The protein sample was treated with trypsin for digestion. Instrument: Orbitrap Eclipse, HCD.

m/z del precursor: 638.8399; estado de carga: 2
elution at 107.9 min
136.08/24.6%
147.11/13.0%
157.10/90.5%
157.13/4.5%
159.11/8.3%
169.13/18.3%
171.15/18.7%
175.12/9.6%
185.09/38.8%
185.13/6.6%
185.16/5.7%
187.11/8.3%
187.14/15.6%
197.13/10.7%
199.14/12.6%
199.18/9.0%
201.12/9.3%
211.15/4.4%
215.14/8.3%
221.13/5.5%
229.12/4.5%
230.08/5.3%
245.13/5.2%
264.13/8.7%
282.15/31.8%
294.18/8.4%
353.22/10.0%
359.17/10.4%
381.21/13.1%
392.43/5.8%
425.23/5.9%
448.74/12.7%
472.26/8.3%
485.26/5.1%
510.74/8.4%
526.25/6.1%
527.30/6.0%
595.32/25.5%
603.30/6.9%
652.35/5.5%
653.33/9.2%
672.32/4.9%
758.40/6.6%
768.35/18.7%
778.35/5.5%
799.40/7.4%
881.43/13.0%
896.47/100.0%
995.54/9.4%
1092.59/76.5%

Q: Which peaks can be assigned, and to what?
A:
147.11 y1 +K
294.18 y2 +F
425.23 y3 +M
652.35 y5 +NL
799.40 y6 +F
896.47 y7 +P
448.74 y7²⁺
995.54 y8 +V
1092.59 y9 +P
595.32 y10²⁺ +P
185.09 b2 +SP
282.15 b3 +P
381.21 b4 +V
264.13 b3-H2O
157.10 a2
353.22 a4
169.13 internal PV-CO
197.13 internal PV
245.13 internal PF
359.17 internal PFN
472.26 internal PFNL
603.30 internal PFNLM

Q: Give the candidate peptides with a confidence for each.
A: {"SPPVPFNLMFK": 0.99}

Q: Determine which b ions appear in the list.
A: b2, b3 and b4.

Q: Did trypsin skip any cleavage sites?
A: None.

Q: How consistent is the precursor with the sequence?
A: Compared with the calculated m/z (638.8416), the error amounts to -2.6 ppm.

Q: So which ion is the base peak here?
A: m/z 896.47 is due to y7, that is, the last 7 residues (PFNLMFK), charge 1+.